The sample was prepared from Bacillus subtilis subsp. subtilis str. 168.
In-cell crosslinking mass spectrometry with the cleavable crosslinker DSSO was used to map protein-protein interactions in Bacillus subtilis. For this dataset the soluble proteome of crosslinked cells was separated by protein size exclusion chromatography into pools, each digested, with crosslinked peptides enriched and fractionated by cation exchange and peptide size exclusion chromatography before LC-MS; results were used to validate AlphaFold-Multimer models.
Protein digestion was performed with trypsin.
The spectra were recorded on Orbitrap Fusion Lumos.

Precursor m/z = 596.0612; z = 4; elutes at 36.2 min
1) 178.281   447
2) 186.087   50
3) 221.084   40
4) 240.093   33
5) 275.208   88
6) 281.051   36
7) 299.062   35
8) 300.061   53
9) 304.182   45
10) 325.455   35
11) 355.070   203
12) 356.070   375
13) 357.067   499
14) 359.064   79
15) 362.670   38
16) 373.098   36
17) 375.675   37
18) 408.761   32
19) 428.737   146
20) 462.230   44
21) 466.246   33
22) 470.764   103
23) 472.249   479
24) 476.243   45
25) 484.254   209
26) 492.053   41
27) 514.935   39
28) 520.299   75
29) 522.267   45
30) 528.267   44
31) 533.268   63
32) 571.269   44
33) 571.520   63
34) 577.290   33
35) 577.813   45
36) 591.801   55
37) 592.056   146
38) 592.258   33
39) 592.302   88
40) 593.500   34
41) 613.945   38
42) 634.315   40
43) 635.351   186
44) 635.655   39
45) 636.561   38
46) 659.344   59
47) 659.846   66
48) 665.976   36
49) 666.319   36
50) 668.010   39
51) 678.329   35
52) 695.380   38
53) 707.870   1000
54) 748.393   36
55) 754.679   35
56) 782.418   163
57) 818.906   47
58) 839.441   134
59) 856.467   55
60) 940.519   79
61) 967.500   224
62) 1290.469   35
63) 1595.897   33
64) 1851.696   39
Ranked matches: {"AAEHILFGQPYDVPERPADKK": "99%"}
Calculated monoisotopic mass: 2380.2175 Da | Precursor mass error: -0.8 ppm | Cleavages seen: 10 of 20 | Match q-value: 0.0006 | Taxon: Bacillus subtilis | Order taken from the database: A1-I5, P14-D19
Assignments:
1) 178.281   447 = unknown
2) 186.087   50 = int. GQ
3) 221.084   40 = unknown
4) 240.093   33 = unknown
5) 275.208   88 = y2
6) 281.051   36 = unknown
7) 299.062   35 = unknown
8) 300.061   53 = unknown
9) 304.182   45 = unknown
10) 325.455   35 = unknown
11) 355.070   203 = unknown
12) 356.070   375 = unknown
13) 357.067   499 = unknown
14) 359.064   79 = unknown
15) 362.670   38 = unknown
16) 373.098   36 = unknown
17) 375.675   37 = unknown
18) 408.761   32 = unknown
19) 428.737   146 = unknown
20) 462.230   44 = unknown
21) 466.246   33 = unknown
22) 470.764   103 = y8++
23) 472.249   479 = y12+++
24) 476.243   45 = unknown
25) 484.254   209 = b9++
26) 492.053   41 = unknown
27) 514.935   39 = y13+++
28) 520.299   75 = y9++
29) 522.267   45 = b5
30) 528.267   44 = unknown
31) 533.268   63 = unknown
32) 571.269   44 = unknown
33) 571.520   63 = unknown
34) 577.290   33 = unknown
35) 577.813   45 = y10++
36) 591.801   55 = precursor-NH3++++
37) 592.056   146 = precursor-NH3++++ M+1
38) 592.258   33 = unknown
39) 592.302   88 = precursor-NH3++++ M+2
40) 593.500   34 = unknown
41) 613.945   38 = unknown
42) 634.315   40 = unknown
43) 635.351   186 = b6
44) 635.655   39 = unknown
45) 636.561   38 = unknown
46) 659.344   59 = y11++
47) 659.846   66 = y11++ M+1
48) 665.976   36 = unknown
49) 666.319   36 = int. PERPAD
50) 668.010   39 = unknown
51) 678.329   35 = unknown
52) 695.380   38 = unknown
53) 707.870   1000 = y12++
54) 748.393   36 = unknown
55) 754.679   35 = unknown
56) 782.418   163 = b7
57) 818.906   47 = unknown
58) 839.441   134 = b8
59) 856.467   55 = unknown
60) 940.519   79 = y8
61) 967.500   224 = b9
62) 1290.469   35 = unknown
63) 1595.897   33 = unknown
64) 1851.696   39 = unknown